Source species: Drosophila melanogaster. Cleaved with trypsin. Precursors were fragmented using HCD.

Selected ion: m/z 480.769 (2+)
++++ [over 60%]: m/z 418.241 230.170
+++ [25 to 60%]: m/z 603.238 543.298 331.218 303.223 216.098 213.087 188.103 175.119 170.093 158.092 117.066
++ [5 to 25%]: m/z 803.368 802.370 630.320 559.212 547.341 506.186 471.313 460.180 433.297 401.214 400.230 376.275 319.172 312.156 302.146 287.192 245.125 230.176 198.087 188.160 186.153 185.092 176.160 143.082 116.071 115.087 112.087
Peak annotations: 112.09 (imm. R-NH3), 158.09 (y1-NH3), 175.12 (y1), 230.17 (tag ion), 245.13 (y2-NH3), 302.15 (y3-NH3), 303.22 (a1), 312.16 (int PDV), 319.17 (y3), 331.22 (b1), 400.23 (y4-H2O), 401.21 (y4-NH3), 418.24 (y4), 543.30 (b3), 630.32 (y6)
Sequences that fit:
  (tmt)-TPDVGSR - confident
Chemical formula: C37[13C]4H70N11[15N]O14; Theoretical neutral mass: 959.5239 Da; Matched intensity: 52%; Order taken from the database: P2-D3, G5-S6